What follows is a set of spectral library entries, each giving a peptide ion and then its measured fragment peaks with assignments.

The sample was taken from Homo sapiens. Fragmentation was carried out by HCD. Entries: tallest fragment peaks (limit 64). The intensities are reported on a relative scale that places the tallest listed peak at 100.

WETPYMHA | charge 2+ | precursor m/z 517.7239
110.072 <60> (immonium H); 115.055 <9>;
120.081 <11>; 129.103 <16>;
130.065 <40>; 131.028 <11>;
132.081 <27>; 136.076 <14> (immonium Y);
147.113 <12>; 149.045 <10>;
159.092 <83> (immonium W); 170.060 <100>;
170.096 <10>; 171.113 <10>;
181.097 <8>; 190.069 <7>;
199.108 <9>; 209.104 <24> (y2-H2O);
216.102 <65>; 225.102 <32>;
227.114 <95> (y2); 233.128 <14>;
239.095 <8>; 243.113 <9>;
253.097 <12>; 261.124 <21>;
269.107 <21>; 271.108 <30>;
281.052 <16>; 288.135 <17> (a2);
293.124 <10>; 299.062 <65>;
299.102 <37>; 309.640 <10> (y5 2+);
310.177 <8>; 316.130 <26> (b2);
319.111 <9>; 328.165 <9>;
338.110 <13>; 344.979 <16>;
346.176 <8>; 347.105 <8>;
354.146 <9>; 358.156 <31> (y3);
362.171 <13> (TPY internal); 384.718 <15>;
400.150 <8>; 402.246 <11>;
414.272 <8>; 415.036 <9>;
473.206 <8> (b7 2+); 500.207 <13>;
501.225 <9>; 521.216 <16> (y4);
529.223 <11> (PYMH internal); 612.253 <13>;
618.271 <42> (y5); 671.313 <7>;
701.312 <9> (y6-H2O); 719.320 <27> (y6);
768.426 <15>; 773.299 <12>;
812.340 <8>; 830.354 <10> (y7-H2O)
Confidence: 0.99

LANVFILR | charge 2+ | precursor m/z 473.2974
110.072 <3>; 115.087 <2>;
120.081 <90> (immonium F); 129.102 <4>;
130.086 <3>; 136.076 <3>;
147.113 <3>; 156.077 <3>;
157.133 <38> (a2); 158.092 <4> (y1-NH3);
169.097 <3>; 175.119 <26> (y1);
185.128 <27> (b2); 186.088 <6> (AN internal);
186.123 <18> (NV-CO internal); 187.144 <14>;
199.180 <5> (IL-CO internal); 207.112 <7>;
214.118 <6> (NV internal); 215.139 <4>;
219.149 <64> (VF-CO internal); 226.118 <5>;
227.175 <2> (IL internal); 233.164 <6> (FI-CO internal);
235.118 <2>; 243.133 <2>;
247.144 <14> (VF internal); 253.129 <6>;
261.159 <4> (FI internal); 271.176 <8> (a3);
285.156 <3> (ANV internal); 288.202 <9> (y2);
299.171 <24> (b3); 305.160 <6>;
306.141 <4>; 316.167 <3>;
322.186 <3>; 334.175 <2>;
353.217 <2>; 361.186 <5> (NVF internal);
364.210 <3>; 370.244 <6>;
376.197 <4>; 377.179 <3>;
384.261 <2> (y3-NH3); 393.224 <4>;
401.286 <19> (y3); 464.260 <14>;
504.245 <3>; 531.334 <3> (y4-NH3);
548.355 <79> (y4); 611.329 <11>;
647.423 <26> (y5); 657.406 <3>;
681.340 <3>; 695.861 <3>;
698.361 <100>; 744.442 <10> (y6-NH3);
760.379 <3>; 761.466 <85> (y6);
797.430 <7>; 815.477 <11> (y7-NH3);
832.503 <40> (y7); 843.472 <6>
Confidence: 0.99

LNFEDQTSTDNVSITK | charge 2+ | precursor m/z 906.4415
120.082 <50> (immonium F); 129.103 <20> (y1-H2O);
130.087 <6> (y1-NH3); 147.113 <18> (y1);
183.114 <26>; 194.082 <4>;
211.109 <30> (b2-NH3); 216.099 <23> (DQ-CO internal);
228.136 <100> (b2); 230.151 <16> (y2-H2O);
232.062 <12>; 234.125 <16> (NF-CO internal);
244.094 <11> (DQ internal); 245.094 <5>;
248.162 <56> (y2); 249.125 <27> (FE-CO internal);
262.120 <16> (NF internal); 277.120 <38> (FE internal);
283.140 <5>; 315.169 <5>;
330.184 <21>; 355.126 <6>;
358.177 <12> (b3-NH3); 361.246 <16> (y3);
366.182 <5>; 374.137 <14> (FED-H2O internal);
375.206 <33> (b3); 391.163 <14> (NFE internal);
392.146 <28> (FED internal); 441.214 <4>;
448.280 <73> (y4); 456.175 <5>;
459.226 <14>; 504.247 <10> (b4);
506.188 <6> (NFED internal); 517.231 <5>;
520.208 <5> (FEDQ internal); 547.346 <11> (y5);
581.270 <16>; 600.259 <4>;
601.265 <11> (b5-H2O); 619.278 <11> (b5);
644.362 <5> (y6-NH3); 661.393 <31> (y6);
682.313 <5>; 694.356 <22>;
699.329 <4>; 729.312 <6>;
776.418 <23> (y7); 793.417 <22>;
813.351 <5>; 877.465 <33> (y8);
964.499 <79> (y9); 1047.538 <4> (y10-H2O);
1065.550 <72> (y10); 1158.574 <4>;
1175.620 <4>; 1176.586 <28> (y11-NH3);
1193.605 <9> (y11); 1290.615 <4> (y12-H2O);
1308.635 <39> (y12); 1310.616 <4>;
1437.675 <12> (y13); 1438.699 <8>
Confidence: 0.99

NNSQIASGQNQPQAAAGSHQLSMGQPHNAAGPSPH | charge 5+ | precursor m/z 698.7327
110.072 <6> (immonium H); 156.078 <10> (y1);
184.073 <6>; 198.125 <6> (QP-CO internal);
212.068 <12> (b2-NH3); 226.084 <7>;
226.121 <21> (QP internal); 229.095 <25> (b2);
235.121 <13> (y2-H2O); 243.110 <10> (QN internal);
253.131 <27> (y2); 273.121 <8> (SGQ internal);
297.159 <8> (PQA internal); 306.994 <12>;
316.129 <8> (b3); 344.160 <6> (ASGQ internal);
424.708 <9>; 426.176 <7> (b4-H2O);
427.164 <8> (b4-NH3); 428.191 <6> (GQNQ internal);
444.187 <16> (b4); 492.740 <19> (y10 2+);
494.238 <13> (y5); 515.225 <9>;
523.224 <6>; 540.248 <11> (b5-NH3);
557.273 <22> (b5); 565.282 <9> (y6);
583.526 <7>; 583.782 <7>;
586.261 <13>; 587.784 <18>;
588.034 <27>; 611.283 <11> (b6-NH3);
615.299 <6>; 628.313 <10> (b6);
636.310 <8> (y7); 660.979 <11> (y20 3+);
684.659 <9> (y21 3+); 684.992 <18> (y21 3+ iso1);
708.338 <20> (y22 3+); 745.350 <11>;
750.358 <11> (y8); 751.359 <17>;
771.701 <6>; 777.704 <16>;
783.377 <100> (y24 3+); 820.392 <16>;
852.399 <6>; 856.910 <6>;
883.410 <8>; 900.425 <7> (b9);
926.945 <7>; 955.954 <7>;
956.452 <10>; 984.471 <22> (y10);
990.965 <12> (y20 2+); 1026.493 <9> (y21 2+);
1039.995 <6>; 1048.509 <11>;
1053.494 <6> (y22-NH3 2+); 1061.998 <14> (y22 2+);
1175.072 <9>; 1175.558 <8>
Confidence: 0.99

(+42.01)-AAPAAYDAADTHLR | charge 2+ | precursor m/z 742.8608
110.072 <4> (immonium H); 117.294 <3>;
136.076 <5> (immonium Y); 141.102 <36> (AP-CO internal);
143.564 <4>; 149.045 <8>;
167.057 <4>; 169.097 <75> (AP internal);
174.731 <4>; 175.119 <27> (y1);
185.092 <5> (b2); 231.099 <6>;
231.193 <4>; 239.094 <5>;
240.135 <78> (APA internal); 256.990 <5>;
281.051 <7>; 282.146 <54> (b3);
288.203 <7> (y2); 294.949 <6>;
299.063 <44>; 301.059 <9>;
309.156 <6>; 343.013 <6>;
353.182 <58> (b4); 355.070 <8>;
359.028 <9>; 375.203 <19>;
403.199 <9> (PAAY internal); 415.035 <7>;
424.219 <7> (b5); 425.266 <7> (y3);
434.437 <7>; 449.725 <5> (y8 2+);
518.223 <28> (PAAYD internal); 526.311 <71> (y4);
589.267 <7> (PAAYDA internal); 641.338 <20> (y5);
650.815 <37> (y12 2+); 712.376 <33> (y6);
783.413 <87> (y7); 795.227 <7>;
898.440 <100> (y8); 1061.496 <78> (y9);
1132.536 <48> (y10); 1203.576 <23> (y11);
1300.627 <9> (y12); 1348.171 <7>
Confidence: 0.99

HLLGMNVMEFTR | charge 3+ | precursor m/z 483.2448
102.055 <4> (immonium E); 103.021 <1>;
104.053 <53> (immonium M); 110.072 <19> (immonium H);
112.087 <1> (immonium R-NH3); 118.999 <1>;
120.081 <9> (immonium F); 129.102 <2>;
134.993 <3>; 141.102 <5>;
144.048 <8>; 153.004 <1>;
158.092 <4> (y1-NH3); 169.097 <6>;
175.119 <20> (y1); 178.134 <1>;
186.123 <4> (NV-CO internal); 203.120 <4> (VM-CO internal);
214.118 <1> (NV internal); 216.135 <1>;
223.155 <11> (a2); 231.114 <3> (VM internal);
233.095 <5> (ME-CO internal); 246.091 <1> (MN internal);
249.123 <4> (FT internal); 251.150 <22> (b2);
259.140 <7> (y2-NH3); 261.090 <9> (ME internal);
276.167 <9> (y2); 276.653 <1> (b5 2+);
300.138 <1>; 303.146 <3>;
333.672 <3> (b6 2+); 342.163 <3> (y5 2+);
346.223 <7> (b3-H2O); 351.689 <1>;
359.047 <1>; 360.154 <3>;
360.696 <8>; 364.234 <5> (b3);
383.209 <3> (b7 2+); 406.208 <3> (y3-NH3);
421.255 <30> (b4); 423.234 <41> (y3);
466.047 <3>; 476.297 <4>;
524.300 <3>; 534.267 <10> (y4-H2O);
535.263 <4>; 552.280 <100> (y4);
621.315 <3>; 638.345 <6> (a6);
647.295 <1>; 648.311 <1>;
649.312 <5> (b6-NH3); 652.320 <1>;
666.339 <68> (b6); 683.317 <84> (y5);
737.409 <5> (a7); 748.383 <5> (b7-NH3);
765.407 <20> (b7); 782.385 <8> (y6);
879.416 <1> (b8-NH3); 896.431 <3>
Confidence: 0.99